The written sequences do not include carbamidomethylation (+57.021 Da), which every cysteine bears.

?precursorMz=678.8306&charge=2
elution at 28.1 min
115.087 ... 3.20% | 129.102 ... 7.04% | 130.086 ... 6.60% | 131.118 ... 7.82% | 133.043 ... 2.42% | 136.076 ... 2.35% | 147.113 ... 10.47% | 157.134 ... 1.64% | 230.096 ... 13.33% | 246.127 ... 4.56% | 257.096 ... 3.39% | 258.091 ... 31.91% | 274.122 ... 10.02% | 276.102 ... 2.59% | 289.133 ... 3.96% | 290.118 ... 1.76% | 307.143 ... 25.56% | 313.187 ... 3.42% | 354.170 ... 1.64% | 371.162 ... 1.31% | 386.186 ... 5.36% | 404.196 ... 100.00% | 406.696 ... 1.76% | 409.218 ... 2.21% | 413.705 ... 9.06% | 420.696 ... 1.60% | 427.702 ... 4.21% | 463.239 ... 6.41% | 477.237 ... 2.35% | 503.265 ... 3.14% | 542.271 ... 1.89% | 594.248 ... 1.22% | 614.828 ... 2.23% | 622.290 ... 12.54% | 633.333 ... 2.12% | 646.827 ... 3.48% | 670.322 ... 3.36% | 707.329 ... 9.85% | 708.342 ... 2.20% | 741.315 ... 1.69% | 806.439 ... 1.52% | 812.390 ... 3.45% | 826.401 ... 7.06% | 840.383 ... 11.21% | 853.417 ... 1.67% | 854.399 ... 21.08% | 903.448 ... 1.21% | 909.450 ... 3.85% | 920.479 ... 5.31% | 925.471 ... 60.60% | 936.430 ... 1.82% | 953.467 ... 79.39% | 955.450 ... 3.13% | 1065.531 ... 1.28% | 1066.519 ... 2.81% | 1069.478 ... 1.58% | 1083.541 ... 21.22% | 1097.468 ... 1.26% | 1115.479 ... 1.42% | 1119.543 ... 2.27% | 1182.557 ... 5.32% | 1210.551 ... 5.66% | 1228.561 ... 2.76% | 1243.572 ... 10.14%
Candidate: ICYNRFVPCK
Reliability: very high, 99%
Next best: none
Mass error: -0.9 ppm; Bonds covered: 9 of 9; Observed mass: 1355.647 Da; Order not fixed by the main ion series: none
Fragment matches: 129.102 is y1-H2O, 130.086 is y1-NH3, 133.043 is C(cam) immonium, 136.076 is Y immonium, 147.113 is y1, 230.096 is internal PC-CO, 246.127 is a2, 258.091 is internal PC, 274.122 is b2, 289.133 is y2-H2O, 290.118 is y2-NH3, 307.143 is y2, 354.170 is b5^2, 386.186 is y3-H2O, 404.196 is y3, 427.702 is b6^2, 477.237 is b7^2, 503.265 is y4, 542.271 is y8^2, 594.248 is internal CYNR, 622.290 is y9^2, 670.322 is precursor-NH3^2, 707.329 is b5, 806.439 is y6, 826.401 is a6, 854.399 is b6, 903.448 is y7-NH3, 920.479 is y7, 925.471 is a7, 953.467 is b7, 1066.519 is y8-NH3, 1083.541 is y8, 1182.557 is a9, 1210.551 is b9, 1243.572 is y9

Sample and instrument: Conditions of this sample: run type: standard. Spectra were acquired by HCD fragmentation. The sample consists of synthetic peptides.